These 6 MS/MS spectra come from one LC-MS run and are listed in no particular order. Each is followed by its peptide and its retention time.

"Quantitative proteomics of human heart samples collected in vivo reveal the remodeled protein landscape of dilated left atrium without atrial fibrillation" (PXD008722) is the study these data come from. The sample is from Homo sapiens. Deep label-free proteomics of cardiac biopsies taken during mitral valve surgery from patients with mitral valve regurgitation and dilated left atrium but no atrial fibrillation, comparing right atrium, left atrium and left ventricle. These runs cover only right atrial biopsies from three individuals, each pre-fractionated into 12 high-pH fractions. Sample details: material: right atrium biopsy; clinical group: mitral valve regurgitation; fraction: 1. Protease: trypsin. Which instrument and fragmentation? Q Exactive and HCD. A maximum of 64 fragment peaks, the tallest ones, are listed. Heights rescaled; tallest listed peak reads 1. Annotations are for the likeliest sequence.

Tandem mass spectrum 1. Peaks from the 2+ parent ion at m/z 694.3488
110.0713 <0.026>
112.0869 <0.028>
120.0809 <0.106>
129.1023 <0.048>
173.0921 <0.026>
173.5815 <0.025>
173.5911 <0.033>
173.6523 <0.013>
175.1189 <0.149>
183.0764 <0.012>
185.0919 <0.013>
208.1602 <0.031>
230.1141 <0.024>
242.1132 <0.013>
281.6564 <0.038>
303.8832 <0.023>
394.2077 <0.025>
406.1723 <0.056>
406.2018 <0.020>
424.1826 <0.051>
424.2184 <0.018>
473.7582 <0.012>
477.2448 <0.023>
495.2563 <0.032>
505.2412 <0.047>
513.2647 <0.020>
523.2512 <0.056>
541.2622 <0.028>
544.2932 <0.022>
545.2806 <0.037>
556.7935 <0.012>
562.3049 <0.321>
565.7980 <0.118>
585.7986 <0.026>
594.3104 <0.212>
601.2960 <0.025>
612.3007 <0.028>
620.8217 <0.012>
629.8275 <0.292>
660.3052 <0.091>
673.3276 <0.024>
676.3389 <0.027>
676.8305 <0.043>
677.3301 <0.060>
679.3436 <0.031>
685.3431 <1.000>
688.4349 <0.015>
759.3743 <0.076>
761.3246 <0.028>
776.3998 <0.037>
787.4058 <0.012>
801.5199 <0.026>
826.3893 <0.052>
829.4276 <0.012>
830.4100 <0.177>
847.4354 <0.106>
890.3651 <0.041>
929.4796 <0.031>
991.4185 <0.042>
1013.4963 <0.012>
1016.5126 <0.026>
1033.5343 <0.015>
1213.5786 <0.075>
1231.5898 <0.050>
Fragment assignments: 175.12 [y1 +R] | 562.30 [y5] | 677.33 [y6 +D] | 776.40 [y7 +V] | 847.44 [y8 +A] | 424.22 [y8(2+)] | 473.76 [y9(2+) +V] | 1033.53 [y10 +S] | 565.80 [y11(2+) +P] | 594.31 [y12(2+) +G] | 629.83 [y13(2+) +A] | 541.26 [b6] | 612.30 [b7 +A] | 826.39 [b9 +VD] | 1213.58 [b13] | 544.29 [y5-18] | 545.28 [y5-17] | 660.31 [y6-17] | 759.37 [y7-17] | 829.43 [y8-18] | 830.41 [y8-17] | 929.48 [y9-17] | 1016.51 [y10-17] | 556.79 [y11-18(2+)] | 585.80 [y12-17(2+)] | 620.82 [y13-18(2+)] | 183.08 [b2-18] | 424.18 [b5-18] | 523.25 [b6-18] | 173.09 [a2] | 230.11 [a3] | 513.26 [a6] | 685.34 [precursor-18(2+)] | 185.09 [internal PS] | 242.11 [internal GPS] | 112.09 [immonium R-17]
ID: EAGPSVAVDSSGRR
Probability correct: 0.99
RT (min): 15.1

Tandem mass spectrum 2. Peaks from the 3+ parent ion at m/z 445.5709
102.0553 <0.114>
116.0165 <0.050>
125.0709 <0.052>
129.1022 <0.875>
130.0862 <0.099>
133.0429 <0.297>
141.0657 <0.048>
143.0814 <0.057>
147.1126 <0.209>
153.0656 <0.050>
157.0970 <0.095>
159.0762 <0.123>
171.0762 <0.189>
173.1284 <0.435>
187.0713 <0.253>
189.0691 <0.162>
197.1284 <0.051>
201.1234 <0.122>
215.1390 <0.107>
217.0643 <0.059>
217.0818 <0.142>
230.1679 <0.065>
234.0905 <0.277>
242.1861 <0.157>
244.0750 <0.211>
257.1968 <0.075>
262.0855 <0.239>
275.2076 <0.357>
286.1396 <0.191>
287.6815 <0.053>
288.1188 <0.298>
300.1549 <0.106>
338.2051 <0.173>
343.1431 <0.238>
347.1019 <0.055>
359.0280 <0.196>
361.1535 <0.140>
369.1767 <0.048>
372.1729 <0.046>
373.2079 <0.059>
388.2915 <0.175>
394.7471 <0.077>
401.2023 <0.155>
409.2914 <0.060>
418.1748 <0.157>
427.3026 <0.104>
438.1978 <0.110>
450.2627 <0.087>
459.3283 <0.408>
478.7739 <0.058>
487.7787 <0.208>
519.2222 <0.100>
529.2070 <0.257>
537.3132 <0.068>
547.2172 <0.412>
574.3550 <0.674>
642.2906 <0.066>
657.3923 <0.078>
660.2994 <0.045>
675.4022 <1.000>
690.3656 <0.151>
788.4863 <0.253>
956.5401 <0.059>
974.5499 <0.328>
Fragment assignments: 147.11 [y1 +K] | 275.21 [y2 +K] | 388.29 [y3 +L] | 459.33 [y4 +A] | 230.17 [y4(2+)] | 574.36 [y5 +D] | 287.68 [y5(2+)] | 675.40 [y6 +T] | 338.21 [y6(2+)] | 788.49 [y7 +I] | 394.75 [y7(2+)] | 974.55 [y9 +GE] | 487.78 [y9(2+)] | 537.31 [y10(2+) +V] | 262.09 [b2 +C(cam)T] | 361.15 [b3 +V] | 418.17 [b4 +G] | 547.22 [b5 +E] | 660.30 [b6 +I] | 129.10 [y1-18] | 130.09 [y1-17] | 257.20 [y2-18] | 657.39 [y6-18] | 450.26 [y8-18(2+)] | 956.54 [y9-18] | 478.77 [y9-18(2+)] | 244.08 [b2-18] | 343.14 [b3-18] | 529.21 [b5-18] | 642.29 [b6-18] | 133.04 [a1] | 234.09 [a2] | 519.22 [a5] | 157.10 [internal VG] | 159.08 [internal GE-28] | 173.13 [internal TV-28] | 187.07 [internal GE] | 197.13 [internal IT-18] | 201.12 [internal TV] | 215.14 [internal IT] | 217.08 [internal TD] | 242.19 [internal LK] | 286.14 [internal VGE] | 288.12 [internal TDA] | 300.15 [internal GEI] | 401.20 [internal GEIT] | 102.06 [immonium E]
ID: C(cam)TVGEITDALKK
Probability correct: 0.99
RT (min): 33.2

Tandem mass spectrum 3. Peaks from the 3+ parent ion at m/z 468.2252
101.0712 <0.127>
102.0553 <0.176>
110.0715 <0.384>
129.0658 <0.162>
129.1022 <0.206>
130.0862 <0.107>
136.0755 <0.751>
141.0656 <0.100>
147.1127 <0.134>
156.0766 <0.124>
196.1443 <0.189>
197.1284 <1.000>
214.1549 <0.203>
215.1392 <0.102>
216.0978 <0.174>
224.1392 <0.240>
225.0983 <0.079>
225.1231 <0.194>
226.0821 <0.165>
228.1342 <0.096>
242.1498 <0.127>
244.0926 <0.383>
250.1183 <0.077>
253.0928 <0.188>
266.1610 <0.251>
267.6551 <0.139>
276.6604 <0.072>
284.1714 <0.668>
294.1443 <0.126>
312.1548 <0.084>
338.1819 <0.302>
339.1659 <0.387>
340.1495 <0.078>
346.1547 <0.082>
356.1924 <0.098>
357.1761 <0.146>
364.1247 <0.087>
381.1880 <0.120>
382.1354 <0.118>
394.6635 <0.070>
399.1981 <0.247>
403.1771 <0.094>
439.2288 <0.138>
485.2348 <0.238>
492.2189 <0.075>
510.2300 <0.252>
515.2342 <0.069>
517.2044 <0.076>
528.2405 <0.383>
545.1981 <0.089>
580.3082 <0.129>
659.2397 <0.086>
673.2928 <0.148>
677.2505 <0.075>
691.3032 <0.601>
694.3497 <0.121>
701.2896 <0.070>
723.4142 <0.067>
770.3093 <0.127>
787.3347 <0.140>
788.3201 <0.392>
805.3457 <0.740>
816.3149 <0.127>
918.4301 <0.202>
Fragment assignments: 147.11 [y1 +K] | 284.17 [y2 +H] | 399.20 [y3 +D] | 528.24 [y4 +E] | 691.30 [y5 +Y] | 346.15 [y5(2+)] | 805.35 [y6 +N] | 403.18 [y6(2+)] | 918.43 [y7 +I] | 242.15 [b2 +QL] | 356.19 [b3 +N] | 485.23 [b4 +E] | 129.10 [y1-18] | 130.09 [y1-17] | 266.16 [y2-18] | 381.19 [y3-18] | 510.23 [y4-18] | 673.29 [y5-18] | 787.33 [y6-18] | 788.32 [y6-17] | 394.66 [y6-17(2+)] | 515.23 [y8-18(2+)] | 224.14 [b2-18] | 225.12 [b2-17] | 338.18 [b3-18] | 339.17 [b3-17] | 580.31 [b5-18] | 694.35 [b6-18] | 101.07 [a1] | 214.15 [a2] | 216.10 [internal NE-28] | 225.10 [internal DH-28] | 226.08 [internal NE-18] | 228.13 [internal LN] | 244.09 [internal NE] | 253.09 [internal DH] | 357.18 [internal LNE] | 364.12 [internal EDH-18] | 382.14 [internal EDH] | 545.20 [internal YEDH] | 102.06 [immonium E] | 110.07 [immonium H] | 136.08 [immonium Y]
ID: QLNEINYEDHK
Probability correct: 0.99
RT (min): 19.7

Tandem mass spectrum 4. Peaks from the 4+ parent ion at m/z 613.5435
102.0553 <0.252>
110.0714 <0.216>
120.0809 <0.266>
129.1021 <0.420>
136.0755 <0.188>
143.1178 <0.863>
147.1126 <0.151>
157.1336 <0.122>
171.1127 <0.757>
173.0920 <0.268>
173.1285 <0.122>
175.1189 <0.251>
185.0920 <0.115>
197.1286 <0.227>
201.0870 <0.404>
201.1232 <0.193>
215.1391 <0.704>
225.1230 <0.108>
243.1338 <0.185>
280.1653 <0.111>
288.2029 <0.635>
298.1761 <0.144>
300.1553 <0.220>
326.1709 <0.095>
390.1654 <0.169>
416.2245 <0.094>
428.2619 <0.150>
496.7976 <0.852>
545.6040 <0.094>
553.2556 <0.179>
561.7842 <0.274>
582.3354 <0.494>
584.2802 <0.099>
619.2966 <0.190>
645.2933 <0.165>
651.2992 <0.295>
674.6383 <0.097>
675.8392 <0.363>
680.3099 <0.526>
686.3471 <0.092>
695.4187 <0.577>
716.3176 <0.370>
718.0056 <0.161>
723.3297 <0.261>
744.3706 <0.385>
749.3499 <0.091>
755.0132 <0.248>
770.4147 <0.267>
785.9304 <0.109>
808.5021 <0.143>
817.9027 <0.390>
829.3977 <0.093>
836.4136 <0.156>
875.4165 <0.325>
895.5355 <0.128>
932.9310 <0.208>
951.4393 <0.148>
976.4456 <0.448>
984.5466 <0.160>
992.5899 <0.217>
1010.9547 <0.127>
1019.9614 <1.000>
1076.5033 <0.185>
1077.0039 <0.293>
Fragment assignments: 175.12 [y1 +R] | 553.26 [y4 +FAC(cam)] | 716.32 [y5 +Y] | 829.40 [y6 +L] | 561.78 [y8(2+) +RH] | 619.30 [y9(2+) +D] | 675.84 [y10(2+) +L] | 744.37 [y11(2+) +H] | 817.90 [y12(2+) +F] | 545.60 [y12(3+)] | 875.42 [y13(2+) +D] | 932.93 [y14(2+) +D] | 976.45 [y15(2+) +S] | 651.30 [y15(3+)] | 1019.96 [y16(2+) +S] | 680.31 [y16(3+)] | 1076.50 [y17(2+) +L] | 718.01 [y17(3+)] | 171.11 [b2 +VA] | 300.16 [b3 +E] | 1010.95 [y16-18(2+)] | 143.12 [a2] | 173.09 [internal AE-28] | 173.13 [internal LS-28] | 201.09 [internal AE] | 201.12 [internal LS] | 215.14 [internal EL-28] | 225.12 [internal EL-18] | 243.13 [internal EL] | 102.06 [immonium E] | 110.07 [immonium H] | 120.08 [immonium F] | 136.08 [immonium Y] | 1077.00 [y17(2+) isotope]
ID: VAELSSDDFHLDRHLYFAC(cam)R
Probability correct: 0.99
RT (min): 47.5

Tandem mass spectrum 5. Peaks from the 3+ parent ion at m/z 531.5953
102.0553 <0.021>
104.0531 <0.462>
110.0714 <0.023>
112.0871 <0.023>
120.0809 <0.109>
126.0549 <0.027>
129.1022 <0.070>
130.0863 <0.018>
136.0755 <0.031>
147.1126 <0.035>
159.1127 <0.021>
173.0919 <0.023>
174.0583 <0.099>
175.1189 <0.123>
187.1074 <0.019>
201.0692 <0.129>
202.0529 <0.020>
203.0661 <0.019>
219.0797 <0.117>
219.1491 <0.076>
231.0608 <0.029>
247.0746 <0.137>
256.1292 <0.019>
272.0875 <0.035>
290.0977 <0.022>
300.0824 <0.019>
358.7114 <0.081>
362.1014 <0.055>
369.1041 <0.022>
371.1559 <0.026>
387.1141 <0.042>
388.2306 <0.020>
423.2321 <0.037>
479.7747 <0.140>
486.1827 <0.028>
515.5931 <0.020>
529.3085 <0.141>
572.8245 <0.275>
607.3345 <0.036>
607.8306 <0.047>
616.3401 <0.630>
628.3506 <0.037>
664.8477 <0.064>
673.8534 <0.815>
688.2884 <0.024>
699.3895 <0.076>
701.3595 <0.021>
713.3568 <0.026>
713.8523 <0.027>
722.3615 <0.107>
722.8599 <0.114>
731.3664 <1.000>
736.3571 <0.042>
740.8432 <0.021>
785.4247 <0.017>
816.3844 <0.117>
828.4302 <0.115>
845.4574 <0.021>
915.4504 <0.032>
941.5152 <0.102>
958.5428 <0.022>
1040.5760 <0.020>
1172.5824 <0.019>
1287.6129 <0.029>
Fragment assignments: 175.12 [y1 +R] | 388.23 [y3 +VN] | 358.71 [y6(2+) +ATR] | 845.46 [y7 +E] | 423.23 [y7(2+)] | 958.54 [y8 +L] | 479.77 [y8(2+)] | 529.31 [y9(2+) +V] | 572.82 [y10(2+) +S] | 616.34 [y11(2+) +S] | 673.85 [y12(2+) +D] | 731.37 [y13(2+) +D] | 247.07 [b2 +MD] | 362.10 [b3 +D] | 628.35 [y5-17] | 699.39 [y6-17] | 828.43 [y7-17] | 941.52 [y8-17] | 1040.58 [y9-17] | 607.33 [y11-18(2+)] | 607.83 [y11-17(2+)] | 664.85 [y12-18(2+)] | 722.36 [y13-18(2+)] | 722.86 [y13-17(2+)] | 219.08 [a2] | 159.11 [internal SV-28] | 173.09 [internal AT] | 187.11 [internal SV] | 203.07 [internal DS] | 231.06 [internal DD] | 272.09 [internal DSS-18] | 290.10 [internal DSS] | 102.06 [immonium E] | 104.05 [immonium M] | 112.09 [immonium R-17]
ID: MDDSSVLEATRVNR
Probability correct: 0.99
RT (min): 31.9

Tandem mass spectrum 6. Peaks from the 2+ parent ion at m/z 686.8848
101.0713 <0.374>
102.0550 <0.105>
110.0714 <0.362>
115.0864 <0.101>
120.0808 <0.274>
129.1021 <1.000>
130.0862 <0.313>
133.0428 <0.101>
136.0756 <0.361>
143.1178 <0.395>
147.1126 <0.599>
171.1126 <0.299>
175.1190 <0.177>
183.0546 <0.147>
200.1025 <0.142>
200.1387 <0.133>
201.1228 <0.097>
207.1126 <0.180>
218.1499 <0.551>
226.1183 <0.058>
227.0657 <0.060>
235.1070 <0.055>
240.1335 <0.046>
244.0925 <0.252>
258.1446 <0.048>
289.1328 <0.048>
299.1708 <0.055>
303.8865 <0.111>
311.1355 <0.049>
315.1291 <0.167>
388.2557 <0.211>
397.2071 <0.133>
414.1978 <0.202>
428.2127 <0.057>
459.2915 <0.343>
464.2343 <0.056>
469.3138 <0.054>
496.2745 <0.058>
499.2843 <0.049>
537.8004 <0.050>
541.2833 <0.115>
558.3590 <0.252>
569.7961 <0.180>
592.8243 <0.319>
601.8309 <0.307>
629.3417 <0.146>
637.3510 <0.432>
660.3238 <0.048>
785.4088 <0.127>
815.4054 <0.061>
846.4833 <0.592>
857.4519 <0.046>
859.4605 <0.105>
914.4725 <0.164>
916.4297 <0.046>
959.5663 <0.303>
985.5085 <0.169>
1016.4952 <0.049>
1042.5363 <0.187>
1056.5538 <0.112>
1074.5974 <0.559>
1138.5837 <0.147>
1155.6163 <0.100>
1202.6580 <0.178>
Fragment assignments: 147.11 [y1 +K] | 218.15 [y2 +A] | 388.26 [y4 +GI] | 459.29 [y5 +A] | 558.36 [y6 +V] | 846.48 [y8 +C(cam)K] | 959.57 [y9 +L] | 1074.60 [y10 +D] | 537.80 [y10(2+)] | 1202.66 [y11 +Q] | 601.83 [y11(2+)] | 637.35 [y12(2+) +A] | 171.11 [b2 +VA] | 299.17 [b3 +Q] | 414.20 [b4 +D] | 815.41 [b7 +LC(cam)K] | 914.47 [b8 +V] | 985.51 [b9 +A] | 1042.54 [b10 +G] | 1155.62 [b11 +I] | 129.10 [y1-18] | 130.09 [y1-17] | 200.14 [y2-18] | 201.12 [y2-17] | 592.82 [y11-18(2+)] | 1138.58 [b11-17] | 569.80 [b11-17(2+)] | 143.12 [a2] | 200.10 [internal AQ] | 244.09 [internal QD] | 289.13 [internal C(cam)K] | 315.13 [internal AQD] | 428.21 [internal AQDL] | 101.07 [immonium Q] | 133.04 [immonium C(cam)]
ID: VAQDLC(cam)KVAGIAK
Probability correct: 0.99
RT (min): 29.4